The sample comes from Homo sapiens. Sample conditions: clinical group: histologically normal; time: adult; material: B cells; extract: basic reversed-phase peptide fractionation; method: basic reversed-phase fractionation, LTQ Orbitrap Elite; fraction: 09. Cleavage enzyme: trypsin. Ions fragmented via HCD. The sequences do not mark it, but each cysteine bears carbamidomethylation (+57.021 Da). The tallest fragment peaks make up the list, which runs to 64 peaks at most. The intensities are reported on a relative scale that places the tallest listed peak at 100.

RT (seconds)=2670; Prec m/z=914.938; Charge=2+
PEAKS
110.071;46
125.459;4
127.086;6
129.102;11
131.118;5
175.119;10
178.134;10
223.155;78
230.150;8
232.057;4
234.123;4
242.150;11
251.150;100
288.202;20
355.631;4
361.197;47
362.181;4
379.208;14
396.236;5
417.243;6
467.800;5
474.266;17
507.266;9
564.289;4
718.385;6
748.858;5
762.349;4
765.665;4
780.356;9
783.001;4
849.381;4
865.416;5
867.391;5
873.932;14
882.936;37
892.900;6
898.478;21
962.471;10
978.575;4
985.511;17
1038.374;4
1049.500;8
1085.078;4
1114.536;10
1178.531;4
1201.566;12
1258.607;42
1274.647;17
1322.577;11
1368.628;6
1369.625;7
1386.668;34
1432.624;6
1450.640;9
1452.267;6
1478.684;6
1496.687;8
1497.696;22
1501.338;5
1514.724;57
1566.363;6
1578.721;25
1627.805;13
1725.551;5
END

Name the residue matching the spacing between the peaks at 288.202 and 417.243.
Here the gap is 129.041, a match for glutamate (E) with its residue mass of 129.043.

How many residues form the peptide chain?
Its length is 16 residues.

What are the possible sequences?
* HLQQGSESPM[Oxidation]MIGELR, 0.95
* HLQQGSESPMM[Oxidation]IGELR, 0.05
The fragments leave the site open.

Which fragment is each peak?
y1 +R = 175.119, y2 +L = 288.202, y3 +E = 417.243, y4 +G = 474.266, y6 +MI = 718.385, y7 +M[Oxidation] = 865.416, y8 +P = 962.471, y9 +S = 1049.500, y10 +E = 1178.531, y13 +QGS = 1450.640, y14 +Q = 1578.721, b2 +HL = 251.150, b3 +Q = 379.208, b4 +Q = 507.266, b5 +G = 564.289, b7 +SE = 780.356, b8 +S = 867.391, y8-CH4SO = 898.478, y9-CH4SO = 985.511, y12-CH4SO = 1258.607, y13-CH4SO = 1386.668, y14-CH4SO = 1514.724, y15-CH4SO = 1627.805, b3-H2O = 361.197, b3-NH3 = 362.181, b7-H2O = 762.349, b8-H2O = 849.381, a2 = 223.155, prec-CH4SO 2+ = 882.936, int LQ = 242.150, imm(H) = 110.071